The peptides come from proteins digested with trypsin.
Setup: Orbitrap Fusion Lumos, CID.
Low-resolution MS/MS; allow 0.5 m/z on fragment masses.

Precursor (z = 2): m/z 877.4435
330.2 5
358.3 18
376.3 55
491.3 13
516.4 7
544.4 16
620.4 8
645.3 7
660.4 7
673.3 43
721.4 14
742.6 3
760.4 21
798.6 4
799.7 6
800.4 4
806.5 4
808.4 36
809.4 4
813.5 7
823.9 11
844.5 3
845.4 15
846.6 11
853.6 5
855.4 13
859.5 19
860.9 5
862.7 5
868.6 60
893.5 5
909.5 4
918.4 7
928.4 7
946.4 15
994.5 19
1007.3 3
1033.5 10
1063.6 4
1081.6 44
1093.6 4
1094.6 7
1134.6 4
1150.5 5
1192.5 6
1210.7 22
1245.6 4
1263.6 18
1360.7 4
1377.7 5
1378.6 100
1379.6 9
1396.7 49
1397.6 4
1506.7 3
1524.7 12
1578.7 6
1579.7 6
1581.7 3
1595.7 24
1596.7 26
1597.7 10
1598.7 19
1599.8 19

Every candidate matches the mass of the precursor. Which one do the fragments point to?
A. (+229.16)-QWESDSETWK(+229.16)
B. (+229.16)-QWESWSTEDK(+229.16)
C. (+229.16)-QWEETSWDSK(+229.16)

Option B.

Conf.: firm
Ion assignments: {"330.2": "a1", "358.3": "b1", "376.3": "y1", "491.3": "y2", "516.4": "a2", "544.4": "b2", "620.4": "y3", "645.3": "a3", "673.3": "b3", "721.4": "y4", "760.4": "b4", "808.4": "y5", "809.4": "y5 isotope", "868.6": "parent-H2O++", "918.4": "a5", "928.4": "b5-H2O", "946.4": "b5", "994.5": "y6", "1033.5": "b6", "1063.6": "y7-H2O", "1081.6": "y7", "1134.6": "b7", "1192.5": "y8-H2O", "1210.7": "y8", "1245.6": "b8-H2O", "1263.6": "b8", "1360.7": "b9-H2O", "1378.6": "b9", "1396.7": "y9", "1397.6": "y9 isotope"}